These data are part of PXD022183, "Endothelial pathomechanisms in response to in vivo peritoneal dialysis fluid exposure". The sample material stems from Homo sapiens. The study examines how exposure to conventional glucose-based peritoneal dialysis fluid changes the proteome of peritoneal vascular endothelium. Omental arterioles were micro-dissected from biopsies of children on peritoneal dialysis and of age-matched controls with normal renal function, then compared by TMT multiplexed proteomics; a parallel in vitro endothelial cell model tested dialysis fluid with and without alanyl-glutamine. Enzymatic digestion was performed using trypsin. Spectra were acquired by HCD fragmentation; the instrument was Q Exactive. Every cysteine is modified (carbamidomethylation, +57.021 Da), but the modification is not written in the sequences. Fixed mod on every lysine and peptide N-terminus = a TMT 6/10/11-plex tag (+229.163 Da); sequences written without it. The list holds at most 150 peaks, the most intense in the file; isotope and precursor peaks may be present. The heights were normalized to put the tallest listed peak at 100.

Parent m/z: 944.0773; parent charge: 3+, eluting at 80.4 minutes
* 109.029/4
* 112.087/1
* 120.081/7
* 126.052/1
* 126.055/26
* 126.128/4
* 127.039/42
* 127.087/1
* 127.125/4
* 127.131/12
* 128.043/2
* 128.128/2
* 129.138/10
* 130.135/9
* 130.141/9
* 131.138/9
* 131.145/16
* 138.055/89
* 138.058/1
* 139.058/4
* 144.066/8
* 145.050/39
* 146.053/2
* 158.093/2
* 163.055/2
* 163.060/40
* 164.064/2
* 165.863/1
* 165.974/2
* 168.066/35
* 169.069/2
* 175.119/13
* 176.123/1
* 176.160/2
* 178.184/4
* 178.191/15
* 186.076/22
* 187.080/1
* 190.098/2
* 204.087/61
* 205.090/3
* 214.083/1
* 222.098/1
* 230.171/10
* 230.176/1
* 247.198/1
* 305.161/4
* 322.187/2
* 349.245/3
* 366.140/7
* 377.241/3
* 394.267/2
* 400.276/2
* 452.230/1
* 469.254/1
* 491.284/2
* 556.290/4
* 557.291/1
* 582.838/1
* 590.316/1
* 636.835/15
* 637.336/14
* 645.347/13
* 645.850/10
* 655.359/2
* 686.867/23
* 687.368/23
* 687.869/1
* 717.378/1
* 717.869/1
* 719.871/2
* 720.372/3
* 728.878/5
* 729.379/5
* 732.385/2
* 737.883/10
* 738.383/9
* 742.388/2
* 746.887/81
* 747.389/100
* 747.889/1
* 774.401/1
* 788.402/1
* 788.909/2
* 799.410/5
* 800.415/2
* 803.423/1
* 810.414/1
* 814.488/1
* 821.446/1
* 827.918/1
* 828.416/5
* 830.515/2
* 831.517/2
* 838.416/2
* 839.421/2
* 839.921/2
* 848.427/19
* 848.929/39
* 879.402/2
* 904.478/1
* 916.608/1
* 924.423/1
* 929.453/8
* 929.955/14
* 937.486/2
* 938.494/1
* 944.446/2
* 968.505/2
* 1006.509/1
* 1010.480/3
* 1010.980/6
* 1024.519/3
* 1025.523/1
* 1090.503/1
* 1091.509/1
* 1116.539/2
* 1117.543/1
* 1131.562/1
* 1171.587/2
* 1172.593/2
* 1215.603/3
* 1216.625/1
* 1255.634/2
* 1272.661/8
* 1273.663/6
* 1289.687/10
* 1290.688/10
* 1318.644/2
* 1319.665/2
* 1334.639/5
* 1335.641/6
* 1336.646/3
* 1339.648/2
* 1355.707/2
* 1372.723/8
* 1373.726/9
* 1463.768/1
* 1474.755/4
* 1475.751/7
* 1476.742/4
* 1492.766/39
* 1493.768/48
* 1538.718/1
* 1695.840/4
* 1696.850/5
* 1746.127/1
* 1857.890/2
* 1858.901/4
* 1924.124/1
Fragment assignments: 747.389 -> Y1(2+) iso1, 138.055 -> HexNAc fragment oxonium, 746.887 -> Y1(2+), 204.087 -> HexNAc oxonium, 1493.768 -> Y1 iso1, 1492.766 -> Y1, 168.066 -> HexNAc-2H2O oxonium, 186.076 -> HexNAc-H2O oxonium, 848.427 -> Y2(2+), 131.145 -> reporter ion, 929.955 -> Y3(2+) iso1, 175.119 -> y1, 645.347 -> Y0(2+), 127.131 -> reporter ion, 645.850 -> Y0(2+) iso1, 129.138 -> reporter ion, 1289.687 -> Y0, 1290.688 -> Y0 iso1, 230.171 -> whole tag, 131.138 -> reporter ion, 130.135 -> reporter ion, 130.141 -> reporter ion, 144.066 -> HexNAc fragment oxonium, 929.453 -> Y3(2+), 366.140 -> HexHexNAc oxonium, 120.081 -> Imm-F, 1696.850 -> Y2 iso1, 799.410 -> y7, 556.290 -> y4, 139.058 -> HexNAc fragment oxonium iso1, 305.161 -> y2-NH3, 126.128 -> reporter ion, 1858.901 -> Y3 iso1, 127.125 -> reporter ion, 1695.840 -> Y2, 205.090 -> HexNAc oxonium iso1, 377.241 -> b1, 1010.480 -> Y4(2+), 349.245 -> a1, 1857.890 -> Y3, 800.415 -> y7 iso1, 322.187 -> y2, 128.128 -> reporter ion, 742.388 -> y6, 169.069 -> HexNAc-2H2O oxonium iso1, 158.093 -> y1-NH3, 968.505 -> b7, 655.359 -> y5, 491.284 -> b2, 112.087 -> Imm-R-NH3, 803.423 -> b6-H2O, 187.080 -> HexNAc-H2O oxonium iso1, 452.230 -> y3-NH3, 717.378 -> b5-NH3, 1091.509 -> Y5(2+), 747.889 -> Y1(2+) iso2, 176.123 -> y1 iso1, 557.291 -> y4 iso1
Rank 1: FN(HexNAc2Hex7)GSVSFFR
Reliability: good, 90%
Modifications: an N-glycan of composition HexNAc2Hex7 on N2
Molecular formula: C116[13C]4H185N16[15N]O60
Error: +1.7 ppm
Backbone bonds with an ion: 7 of 8
Taxon: Homo sapiens
Observed mass: 2829.210 Da